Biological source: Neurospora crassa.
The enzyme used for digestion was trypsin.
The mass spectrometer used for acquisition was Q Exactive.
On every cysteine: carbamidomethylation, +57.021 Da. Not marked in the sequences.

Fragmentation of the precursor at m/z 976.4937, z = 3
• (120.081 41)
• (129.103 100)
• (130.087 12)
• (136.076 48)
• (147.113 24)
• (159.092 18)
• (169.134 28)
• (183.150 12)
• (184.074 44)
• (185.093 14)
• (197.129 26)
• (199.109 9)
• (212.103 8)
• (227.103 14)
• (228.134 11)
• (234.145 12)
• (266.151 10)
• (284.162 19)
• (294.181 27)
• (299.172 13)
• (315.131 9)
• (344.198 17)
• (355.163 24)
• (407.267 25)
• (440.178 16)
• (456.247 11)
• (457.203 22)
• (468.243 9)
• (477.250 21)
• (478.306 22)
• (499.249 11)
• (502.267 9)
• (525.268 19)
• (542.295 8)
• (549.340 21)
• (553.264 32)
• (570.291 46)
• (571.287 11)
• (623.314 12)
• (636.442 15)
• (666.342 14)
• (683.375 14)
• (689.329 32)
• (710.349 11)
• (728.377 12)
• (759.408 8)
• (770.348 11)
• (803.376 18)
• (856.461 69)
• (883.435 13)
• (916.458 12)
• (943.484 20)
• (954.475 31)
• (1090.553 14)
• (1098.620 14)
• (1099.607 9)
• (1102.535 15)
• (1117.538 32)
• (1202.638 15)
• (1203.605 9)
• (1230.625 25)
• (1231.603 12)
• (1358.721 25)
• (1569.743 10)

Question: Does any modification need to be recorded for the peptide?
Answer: Yes, it is modified: cyclisation to pyroglutamate on the N-terminus.

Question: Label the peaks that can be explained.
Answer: 147.113 y1; 477.250 y4; 689.329 y6; 803.376 y7; 916.458 y8; 1102.535 y9; 770.348 b6; 883.435 b7; 954.475 b8; 1117.538 b9; 1230.625 b10; 1358.721 b11; 129.103 y1-H2O; 130.087 y1-NH3; 355.163 int PEQ; 468.243 int PEQL; 136.076 imm(Y); 159.092 imm(W)

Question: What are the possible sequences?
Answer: [-17.0265]-QRIEEMLAYLKPEQLWINPDCGLK 99%

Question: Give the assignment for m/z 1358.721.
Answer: The m/z 1358.721 peak is b11, meaning the first 11 residues (QRIEEMLAYLK), charge 1+.

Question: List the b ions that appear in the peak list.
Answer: b6, b7, b8, b9, b10 and b11.

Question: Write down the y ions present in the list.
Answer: y1, y4, y6, y7, y8 and y9.

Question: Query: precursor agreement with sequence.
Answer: Calculation gives m/z 976.4980, hence an error of -4.4 ppm.